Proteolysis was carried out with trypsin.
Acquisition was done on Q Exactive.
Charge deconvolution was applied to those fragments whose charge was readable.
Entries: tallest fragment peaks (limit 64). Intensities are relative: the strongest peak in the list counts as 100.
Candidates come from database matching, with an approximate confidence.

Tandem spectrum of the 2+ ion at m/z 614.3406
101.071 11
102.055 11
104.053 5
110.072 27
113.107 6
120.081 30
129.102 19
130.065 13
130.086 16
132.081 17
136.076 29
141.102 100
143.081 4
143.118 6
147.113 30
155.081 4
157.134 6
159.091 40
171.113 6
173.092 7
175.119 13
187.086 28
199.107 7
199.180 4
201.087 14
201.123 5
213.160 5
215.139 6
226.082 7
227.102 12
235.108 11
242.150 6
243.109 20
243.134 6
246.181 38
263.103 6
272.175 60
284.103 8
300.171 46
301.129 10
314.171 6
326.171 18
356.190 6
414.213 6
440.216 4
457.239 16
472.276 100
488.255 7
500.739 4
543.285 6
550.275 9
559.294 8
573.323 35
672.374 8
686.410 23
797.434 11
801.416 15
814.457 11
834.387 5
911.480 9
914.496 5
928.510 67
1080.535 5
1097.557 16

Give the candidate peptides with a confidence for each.
LWNQLTPEVK, 0.99

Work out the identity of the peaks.
147.11  y1
246.18  y2
472.28  y4
573.32  y5
686.41  y6
814.46  y7
928.51  y8
300.17  b2
414.21  b3
129.10  y1-18
130.09  y1-17
797.43  y7-17
911.48  y8-17
1097.56  y9-17
272.18  a2
171.11  internal TP-28
199.11  internal TP
215.14  internal LT
227.10  internal PE
242.15  internal QL
243.11  internal NQ
301.13  internal WN
326.17  internal PEV
356.19  internal NQL
457.24  internal NQLT
101.07  immonium Q
102.06  immonium E
159.09  immonium W

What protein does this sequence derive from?
Retinol dehydrogenase 5 (11-cis/9-cis) (rdh5, F1RCW4), residues 236 to 245.

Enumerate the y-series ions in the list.
y1, y2, y4, y5, y6, y7 and y8.